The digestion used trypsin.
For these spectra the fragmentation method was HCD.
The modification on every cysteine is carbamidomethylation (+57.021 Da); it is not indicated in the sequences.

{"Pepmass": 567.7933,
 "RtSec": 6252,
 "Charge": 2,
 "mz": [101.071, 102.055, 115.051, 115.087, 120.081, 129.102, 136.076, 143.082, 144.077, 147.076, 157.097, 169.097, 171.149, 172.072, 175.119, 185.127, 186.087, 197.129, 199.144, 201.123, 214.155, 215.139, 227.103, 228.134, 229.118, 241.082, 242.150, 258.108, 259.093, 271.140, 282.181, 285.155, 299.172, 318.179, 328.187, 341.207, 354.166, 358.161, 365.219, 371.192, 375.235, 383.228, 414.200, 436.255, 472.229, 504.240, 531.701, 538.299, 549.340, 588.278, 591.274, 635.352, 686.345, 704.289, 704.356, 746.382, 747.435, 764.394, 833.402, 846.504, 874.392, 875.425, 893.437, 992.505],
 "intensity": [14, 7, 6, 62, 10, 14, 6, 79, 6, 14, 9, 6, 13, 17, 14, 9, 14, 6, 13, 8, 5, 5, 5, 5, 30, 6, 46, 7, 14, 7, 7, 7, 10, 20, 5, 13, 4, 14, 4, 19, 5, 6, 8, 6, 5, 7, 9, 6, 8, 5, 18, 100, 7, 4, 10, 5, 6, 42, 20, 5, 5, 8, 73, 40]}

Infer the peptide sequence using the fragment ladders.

A precursor at m/z 567.7933 with charge 2+ means a neutral mass of 1133.572 Da.

Beginning at water plus a proton (19.018), read the y ions from the C-terminus:
y1 175.119: +156.101 = R
y3 375.235: +200.116 = a gap that fits L/I + S, or T + V (order open)
y4 538.299: +163.064 = Y
y5 635.352: +97.053 = P
y6 764.394: +129.042 = E
y7 893.437: +129.043 = E
y8 992.505: +99.068 = V
Taking the last y ion from MH+ leaves 142.07 = possibly A + A

Start at 1.007 (a proton) and follow the b series from the N-terminus:
b? 143.082: +142.075 = possibly A + A
b? 242.150: +99.068 = V
b? 371.192: +129.042 = E

These singly charged ions give only part of the sequence: <142.075>VEEPY<200.116>R.

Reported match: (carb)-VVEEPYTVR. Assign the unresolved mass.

(carb)-V accounts for the 142.075 gap (calc. 142.074).
TV accounts for the 200.116 gap (calc. 200.116).
Whole peptide: calculated 1133.572 Da, measured 1133.572.

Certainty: 99%
Annotated peaks: imm E 102.055, a1 115.087, imm Y 136.076, b1 143.082, y1 175.119, internal TV 201.123, a2 214.155, internal EP 227.103, internal VE 229.118, internal EE-18 241.082, b2 242.150, internal EE 259.093, y5^2+ 318.179, internal VEE 358.161, b3 371.192, y3 375.235, y4 538.299, y5 635.352, y6-18 746.382, y6 764.394, y7-18 875.425, y7 893.437, y8 992.505